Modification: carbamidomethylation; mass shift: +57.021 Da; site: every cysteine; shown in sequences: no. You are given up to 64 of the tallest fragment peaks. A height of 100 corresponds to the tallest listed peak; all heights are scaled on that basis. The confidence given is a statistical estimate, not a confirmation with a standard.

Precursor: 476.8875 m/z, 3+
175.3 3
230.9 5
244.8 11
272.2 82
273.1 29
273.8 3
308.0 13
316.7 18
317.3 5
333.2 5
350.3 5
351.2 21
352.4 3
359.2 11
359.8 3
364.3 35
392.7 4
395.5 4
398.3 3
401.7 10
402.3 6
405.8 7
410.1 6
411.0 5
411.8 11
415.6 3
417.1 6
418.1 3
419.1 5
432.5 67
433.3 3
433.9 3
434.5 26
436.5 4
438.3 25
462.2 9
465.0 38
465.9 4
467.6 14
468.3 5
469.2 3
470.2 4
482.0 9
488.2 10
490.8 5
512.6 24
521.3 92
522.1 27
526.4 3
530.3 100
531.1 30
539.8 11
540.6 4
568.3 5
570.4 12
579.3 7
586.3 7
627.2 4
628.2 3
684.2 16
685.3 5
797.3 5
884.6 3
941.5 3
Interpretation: RGHHGSLGTSS(+79.97)PR (0.80); else RGHHGSLGTS(+79.97)SPR (0.20)
Too few site-determining ions to place the modification firmly.
Protein match: BUD13 homolog (Bud13, Q8R149)
Position in protein: 254-266
Species: Mus musculus
Neutral mass: 1427.641 Da
Assigned peaks (first sequence): y_1 at 175.3 | y_2 at 272.2 | y_4 at 526.4 | y_5 at 627.2 | y_6 at 684.2 | y_7 at 797.3 | y_8 at 884.6 | y_9 at 941.5 | y_10²⁺ at 539.8 | b_3 at 351.2 | b_4 at 488.2 | b_4²⁺ at 244.8 | b_6²⁺ at 316.7 | b_8²⁺ at 401.7 | y_6-H3PO4 at 586.3 | y_7-H3PO4²⁺ at 350.3 | y_9-H2O²⁺ at 462.2 | y_10-H3PO4²⁺ at 490.8 | b_3-H2O at 333.2 | b_4-H2O at 470.2 | b_7-H2O²⁺ at 364.3 | b_11-H3PO4²⁺ at 530.3 | b_11-H2O²⁺ at 570.4 | b_3+i at 352.4 | y_6+i at 685.3

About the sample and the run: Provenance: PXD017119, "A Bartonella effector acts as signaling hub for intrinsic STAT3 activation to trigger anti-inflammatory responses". Source organism: Mus musculus. Sample details: strain: JAWS II; extract: TiO2 phosphopeptide enrichment. Note that the instrument was LTQ Orbitrap Elite. Fragment masses are of low resolution, good to about 0.5 m/z.